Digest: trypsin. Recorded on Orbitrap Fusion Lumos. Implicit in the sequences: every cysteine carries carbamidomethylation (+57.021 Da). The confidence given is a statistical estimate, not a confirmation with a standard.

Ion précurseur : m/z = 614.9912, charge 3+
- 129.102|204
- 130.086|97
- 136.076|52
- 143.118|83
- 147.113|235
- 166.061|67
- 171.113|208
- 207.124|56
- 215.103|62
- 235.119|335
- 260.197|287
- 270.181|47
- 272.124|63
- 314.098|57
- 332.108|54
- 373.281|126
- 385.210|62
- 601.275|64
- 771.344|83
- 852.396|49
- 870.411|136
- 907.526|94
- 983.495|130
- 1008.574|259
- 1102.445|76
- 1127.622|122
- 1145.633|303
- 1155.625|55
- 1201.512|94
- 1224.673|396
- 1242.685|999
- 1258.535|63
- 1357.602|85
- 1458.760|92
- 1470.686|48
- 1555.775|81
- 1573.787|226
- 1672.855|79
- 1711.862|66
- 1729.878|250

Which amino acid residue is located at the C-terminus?
Lysine, written K.

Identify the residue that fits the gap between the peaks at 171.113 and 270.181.
The residue matching the gap of 99.068 is valine (V), residue mass 99.068.

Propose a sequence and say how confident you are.
1) LGVDTDPHTNTGYVIIK - 0.99

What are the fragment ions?
y(1) +K = 147.113 | y(2) +I = 260.197 | y(3) +I = 373.281 | y(8) = 907.526 | y(9) +T = 1008.574 | y(10) +H = 1145.633 | y(11) +P = 1242.685 | y(13) +TD = 1458.760 | y(14) +D = 1573.787 | y(15) +V = 1672.855 | y(16) +G = 1729.878 | b(2) +LG = 171.113 | b(3) +V = 270.181 | b(4) +D = 385.210 | b(14) = 1470.686 | y(1)-H2O = 129.102 | y(1)-NH3 = 130.086 | y(10)-H2O = 1127.622 | y(11)-H2O = 1224.673 | y(14)-H2O = 1555.775 | y(16)-H2O = 1711.862 | a(2) = 143.118 | internal PH-CO = 207.124 | internal VD = 215.103 | internal PH = 235.119 | internal GVD = 272.124 | internal DTD-H2O = 314.098 | internal DTD = 332.108 | imm. Y = 136.076

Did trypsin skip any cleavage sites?
No, none.